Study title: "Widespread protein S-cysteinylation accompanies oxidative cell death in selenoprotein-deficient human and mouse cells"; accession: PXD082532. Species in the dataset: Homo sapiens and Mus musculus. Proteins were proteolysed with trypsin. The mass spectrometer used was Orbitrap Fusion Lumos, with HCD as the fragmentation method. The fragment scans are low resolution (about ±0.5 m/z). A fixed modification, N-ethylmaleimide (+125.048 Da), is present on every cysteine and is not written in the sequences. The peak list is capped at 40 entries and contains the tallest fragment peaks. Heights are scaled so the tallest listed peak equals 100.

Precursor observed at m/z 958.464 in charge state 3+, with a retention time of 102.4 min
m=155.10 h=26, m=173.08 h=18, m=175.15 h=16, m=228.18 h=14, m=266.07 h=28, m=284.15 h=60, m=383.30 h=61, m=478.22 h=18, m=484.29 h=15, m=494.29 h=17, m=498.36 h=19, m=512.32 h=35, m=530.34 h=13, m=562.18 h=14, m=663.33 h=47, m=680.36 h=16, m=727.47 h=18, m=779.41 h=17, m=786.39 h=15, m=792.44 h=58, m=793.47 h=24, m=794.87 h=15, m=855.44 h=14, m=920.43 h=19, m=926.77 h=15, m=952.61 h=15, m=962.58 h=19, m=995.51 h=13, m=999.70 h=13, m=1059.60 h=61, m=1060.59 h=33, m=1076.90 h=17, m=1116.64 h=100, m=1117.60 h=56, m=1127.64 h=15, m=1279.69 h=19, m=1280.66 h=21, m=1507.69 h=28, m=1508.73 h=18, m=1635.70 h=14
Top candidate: [Acetyl]-LQVEPAVDTSGVQCYGPGIEGQGVFR
ID confidence: 85%
Next best: none close
Molecular formula: C126H193N33O42S | Calculated mass: 2872.3702 Da | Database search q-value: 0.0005 | Precursor neutral mass: 2872.370 Da
Interpreted peaks: {"175.15": "y1", "284.15": "b2", "383.30": "b3", "478.22": "y4", "484.29": "a4", "494.29": "b4-H2O", "498.36": "b9++", "512.32": "b4", "530.34": "y10++", "663.33": "y6", "680.36": "b6", "779.41": "b7", "792.44": "y7", "793.47": "y7 iso1", "952.61": "prec-H2O+++", "962.58": "y9", "995.51": "b9", "1059.60": "y10", "1060.59": "y10 iso1", "1116.64": "y11", "1117.60": "y11 iso1", "1279.69": "y12", "1507.69": "y13", "1508.73": "y13 iso1", "1635.70": "y14"}